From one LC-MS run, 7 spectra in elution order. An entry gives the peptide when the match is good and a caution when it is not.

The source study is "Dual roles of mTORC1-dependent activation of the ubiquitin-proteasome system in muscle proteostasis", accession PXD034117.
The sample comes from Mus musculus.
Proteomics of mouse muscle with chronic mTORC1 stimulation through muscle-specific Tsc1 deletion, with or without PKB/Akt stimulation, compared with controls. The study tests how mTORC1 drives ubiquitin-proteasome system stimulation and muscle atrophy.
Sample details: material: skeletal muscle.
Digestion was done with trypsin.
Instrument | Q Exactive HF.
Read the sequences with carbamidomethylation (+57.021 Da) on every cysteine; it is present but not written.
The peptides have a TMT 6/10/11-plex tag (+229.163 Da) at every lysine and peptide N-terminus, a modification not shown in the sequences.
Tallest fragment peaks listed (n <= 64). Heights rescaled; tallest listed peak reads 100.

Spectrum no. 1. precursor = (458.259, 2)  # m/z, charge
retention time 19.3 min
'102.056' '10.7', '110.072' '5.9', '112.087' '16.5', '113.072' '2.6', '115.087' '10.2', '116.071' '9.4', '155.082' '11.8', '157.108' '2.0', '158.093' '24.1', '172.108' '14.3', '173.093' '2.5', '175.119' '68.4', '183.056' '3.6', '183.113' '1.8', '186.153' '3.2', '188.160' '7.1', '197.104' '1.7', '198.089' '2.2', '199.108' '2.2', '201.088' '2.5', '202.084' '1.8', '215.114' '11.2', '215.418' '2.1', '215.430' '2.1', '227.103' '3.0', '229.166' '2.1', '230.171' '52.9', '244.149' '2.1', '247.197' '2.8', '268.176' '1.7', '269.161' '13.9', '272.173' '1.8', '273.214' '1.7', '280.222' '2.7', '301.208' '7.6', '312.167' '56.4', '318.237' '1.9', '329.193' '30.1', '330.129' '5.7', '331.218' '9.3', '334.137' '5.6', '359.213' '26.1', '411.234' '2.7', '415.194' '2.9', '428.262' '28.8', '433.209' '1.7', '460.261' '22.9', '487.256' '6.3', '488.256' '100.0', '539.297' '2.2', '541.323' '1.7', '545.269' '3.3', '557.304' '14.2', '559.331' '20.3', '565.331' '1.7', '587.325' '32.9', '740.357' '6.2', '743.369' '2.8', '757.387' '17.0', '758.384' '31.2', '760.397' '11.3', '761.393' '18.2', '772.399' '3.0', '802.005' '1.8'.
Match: no reliable match

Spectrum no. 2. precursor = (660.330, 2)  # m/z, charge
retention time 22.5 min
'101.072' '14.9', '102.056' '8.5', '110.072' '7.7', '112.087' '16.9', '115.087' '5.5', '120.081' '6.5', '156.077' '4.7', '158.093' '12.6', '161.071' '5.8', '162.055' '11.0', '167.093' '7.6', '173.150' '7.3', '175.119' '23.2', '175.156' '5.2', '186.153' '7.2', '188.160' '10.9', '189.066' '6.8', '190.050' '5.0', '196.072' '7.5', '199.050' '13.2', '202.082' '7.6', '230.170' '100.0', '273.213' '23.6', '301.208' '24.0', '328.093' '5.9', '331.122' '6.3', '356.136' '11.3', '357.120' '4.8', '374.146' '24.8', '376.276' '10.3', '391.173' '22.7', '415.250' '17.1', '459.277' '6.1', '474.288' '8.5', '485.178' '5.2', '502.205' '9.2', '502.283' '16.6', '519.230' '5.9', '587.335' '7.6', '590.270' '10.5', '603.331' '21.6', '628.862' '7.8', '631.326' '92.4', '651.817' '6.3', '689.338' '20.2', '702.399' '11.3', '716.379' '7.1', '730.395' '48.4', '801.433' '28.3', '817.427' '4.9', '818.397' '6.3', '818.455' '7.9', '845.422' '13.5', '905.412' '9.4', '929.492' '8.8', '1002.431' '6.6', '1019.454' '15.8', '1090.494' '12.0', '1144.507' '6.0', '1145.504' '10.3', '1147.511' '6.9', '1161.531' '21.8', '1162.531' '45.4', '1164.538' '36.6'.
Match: ASASSPASCPR
Confidence: speculative, 25%
Ion assignments: 230.170 = intact tag, 730.395 = b6, 801.433 = b7, 301.208 = b1, 273.213 = a1, 175.119 = y1, 112.087 = imm R-17, 1019.454 = y10, 158.093 = y1-17, 702.399 = a6, 590.270 = y5, 502.205 = y4-17, 1002.431 = y10-17, 651.817 = precursor-17^2, 459.277 = b3, 519.230 = y4

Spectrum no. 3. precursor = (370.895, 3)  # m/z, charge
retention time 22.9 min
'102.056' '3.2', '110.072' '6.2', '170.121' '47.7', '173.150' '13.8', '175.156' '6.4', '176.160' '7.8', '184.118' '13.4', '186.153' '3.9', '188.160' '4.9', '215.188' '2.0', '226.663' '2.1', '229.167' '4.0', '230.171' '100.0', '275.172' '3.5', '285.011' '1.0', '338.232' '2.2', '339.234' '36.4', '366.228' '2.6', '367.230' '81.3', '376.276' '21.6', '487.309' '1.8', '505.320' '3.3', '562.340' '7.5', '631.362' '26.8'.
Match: none found

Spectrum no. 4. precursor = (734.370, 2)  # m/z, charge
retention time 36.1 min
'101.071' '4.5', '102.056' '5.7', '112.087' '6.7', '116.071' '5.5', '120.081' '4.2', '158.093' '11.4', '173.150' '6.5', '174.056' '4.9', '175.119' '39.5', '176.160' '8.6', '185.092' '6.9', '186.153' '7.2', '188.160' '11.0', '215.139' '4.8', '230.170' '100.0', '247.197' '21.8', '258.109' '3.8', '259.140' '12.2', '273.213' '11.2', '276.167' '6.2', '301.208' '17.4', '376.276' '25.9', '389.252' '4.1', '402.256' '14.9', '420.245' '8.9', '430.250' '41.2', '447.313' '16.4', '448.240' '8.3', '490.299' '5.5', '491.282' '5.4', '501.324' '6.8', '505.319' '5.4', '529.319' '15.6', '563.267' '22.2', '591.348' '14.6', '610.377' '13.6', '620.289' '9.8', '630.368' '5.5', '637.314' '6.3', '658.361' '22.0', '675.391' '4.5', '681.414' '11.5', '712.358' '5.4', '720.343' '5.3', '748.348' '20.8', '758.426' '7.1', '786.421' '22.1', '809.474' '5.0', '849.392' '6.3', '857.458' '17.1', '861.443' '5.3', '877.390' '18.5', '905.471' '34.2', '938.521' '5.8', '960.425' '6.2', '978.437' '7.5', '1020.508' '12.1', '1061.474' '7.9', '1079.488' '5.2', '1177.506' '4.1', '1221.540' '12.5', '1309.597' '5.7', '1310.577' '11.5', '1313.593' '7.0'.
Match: no reliable match
Seems to contain ions of: AEVEQAYAK (2+), giving 376.276 = y1, 430.250 = b2, 447.313 = y2, 529.319 = b3, 610.377 = y3, 658.361 = b4, 681.414 = y4, 786.421 = b5, 809.474 = y5, 857.458 = b6

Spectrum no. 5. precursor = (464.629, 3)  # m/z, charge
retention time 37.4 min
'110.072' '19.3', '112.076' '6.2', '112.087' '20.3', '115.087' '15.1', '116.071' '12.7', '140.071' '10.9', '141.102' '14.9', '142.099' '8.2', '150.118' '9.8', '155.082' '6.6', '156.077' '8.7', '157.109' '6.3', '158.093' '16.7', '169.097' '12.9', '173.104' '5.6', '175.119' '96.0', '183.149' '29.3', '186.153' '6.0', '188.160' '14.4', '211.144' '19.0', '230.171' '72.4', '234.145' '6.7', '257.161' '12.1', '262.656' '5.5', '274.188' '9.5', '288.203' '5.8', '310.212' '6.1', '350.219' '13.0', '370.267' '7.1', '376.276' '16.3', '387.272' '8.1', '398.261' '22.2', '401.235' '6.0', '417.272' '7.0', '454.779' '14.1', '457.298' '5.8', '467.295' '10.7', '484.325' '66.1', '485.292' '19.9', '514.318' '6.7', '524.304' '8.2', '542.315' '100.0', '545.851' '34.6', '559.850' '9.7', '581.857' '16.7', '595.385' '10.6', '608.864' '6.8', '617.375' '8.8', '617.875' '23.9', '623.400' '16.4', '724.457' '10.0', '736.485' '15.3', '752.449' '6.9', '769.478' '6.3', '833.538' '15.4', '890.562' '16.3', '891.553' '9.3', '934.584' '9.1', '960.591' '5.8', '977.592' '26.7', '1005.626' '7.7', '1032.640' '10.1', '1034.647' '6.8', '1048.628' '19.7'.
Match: PASGPIRPIVR
Confidence: good, 90%
Ion assignments: 542.315 = b4, 175.119 = y1, 230.171 = intact tag, 484.325 = y4, 183.149 = int. PI-28, 977.592 = y9-17, 398.261 = b2, 112.087 = imm R-17, 485.292 = b3, 1048.628 = y10-17, 211.144 = int. PI, 158.093 = y1-17, 623.400 = y5-17, 890.562 = y8-17, 833.538 = y7-17, 736.485 = y6-17, 454.779 = b7^2, 257.161 = y2-17, 467.295 = y4-17, 724.457 = a6, 559.850 = b9^2, 274.188 = y2, 524.304 = b4-18, 387.272 = y3, 370.267 = a2, 417.272 = y7-17^2, 752.449 = b6, 514.318 = a4, 155.082 = int. GP, 157.109 = y1-18, 310.212 = int. PIV, 457.298 = a3

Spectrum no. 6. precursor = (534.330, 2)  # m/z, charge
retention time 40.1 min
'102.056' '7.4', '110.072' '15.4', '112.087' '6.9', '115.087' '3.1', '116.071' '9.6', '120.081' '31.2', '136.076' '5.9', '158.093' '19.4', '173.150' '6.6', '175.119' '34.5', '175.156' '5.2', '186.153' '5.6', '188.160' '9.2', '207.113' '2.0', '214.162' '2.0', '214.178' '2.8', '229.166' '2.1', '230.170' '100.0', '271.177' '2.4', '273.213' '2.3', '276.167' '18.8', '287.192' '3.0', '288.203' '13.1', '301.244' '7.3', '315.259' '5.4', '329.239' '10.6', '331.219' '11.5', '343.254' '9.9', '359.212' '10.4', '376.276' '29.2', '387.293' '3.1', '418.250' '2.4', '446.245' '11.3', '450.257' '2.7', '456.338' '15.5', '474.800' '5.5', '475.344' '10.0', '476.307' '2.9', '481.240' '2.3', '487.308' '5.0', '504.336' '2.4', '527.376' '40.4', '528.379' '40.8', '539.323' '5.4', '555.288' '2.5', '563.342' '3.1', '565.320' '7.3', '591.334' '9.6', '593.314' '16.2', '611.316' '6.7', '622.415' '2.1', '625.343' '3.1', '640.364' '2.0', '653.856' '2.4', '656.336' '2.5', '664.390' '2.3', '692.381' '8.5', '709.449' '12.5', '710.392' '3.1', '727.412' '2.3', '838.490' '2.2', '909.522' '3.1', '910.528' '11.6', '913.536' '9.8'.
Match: unassigned

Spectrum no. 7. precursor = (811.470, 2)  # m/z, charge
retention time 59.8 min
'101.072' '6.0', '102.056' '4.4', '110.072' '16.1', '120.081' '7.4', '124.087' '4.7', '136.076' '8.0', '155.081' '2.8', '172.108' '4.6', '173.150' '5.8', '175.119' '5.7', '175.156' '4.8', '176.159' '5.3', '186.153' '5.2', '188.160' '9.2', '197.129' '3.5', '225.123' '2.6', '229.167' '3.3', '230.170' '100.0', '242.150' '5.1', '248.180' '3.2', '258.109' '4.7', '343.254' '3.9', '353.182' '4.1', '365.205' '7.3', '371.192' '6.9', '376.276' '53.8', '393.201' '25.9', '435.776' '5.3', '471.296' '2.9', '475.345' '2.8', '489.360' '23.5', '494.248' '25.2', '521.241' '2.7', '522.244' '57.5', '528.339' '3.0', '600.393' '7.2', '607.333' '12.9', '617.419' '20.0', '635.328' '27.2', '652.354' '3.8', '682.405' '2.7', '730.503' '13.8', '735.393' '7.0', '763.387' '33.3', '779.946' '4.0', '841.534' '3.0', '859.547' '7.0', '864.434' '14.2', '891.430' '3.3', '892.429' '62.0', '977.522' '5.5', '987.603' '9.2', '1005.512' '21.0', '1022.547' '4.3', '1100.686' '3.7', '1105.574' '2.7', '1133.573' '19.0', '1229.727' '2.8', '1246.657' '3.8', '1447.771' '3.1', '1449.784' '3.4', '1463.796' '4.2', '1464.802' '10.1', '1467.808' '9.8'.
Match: EFEQEIQLK
Confidence: tentative, 45%
Other possibilities: EFEQIEQLK (speculative, 5%)
Ion assignments (first sequence): 230.170 = intact tag, 892.429 = b5, 376.276 = y1, 763.387 = b4, 635.328 = b3, 489.360 = y2, 1005.512 = b6, 617.419 = y3, 1133.573 = b7, 864.434 = a5, 730.503 = y4, 607.333 = a3, 987.603 = y6, 120.081 = imm F, 600.393 = y3-17, 859.547 = y5, 735.393 = a4, 371.192 = int. QEI, 101.072 = imm Q, 977.522 = a6, 242.150 = int. IQ, 258.109 = int. EQ, 102.056 = imm E, 353.182 = int. QEI-18, 1246.657 = b8, 841.534 = y5-18, 1105.574 = a7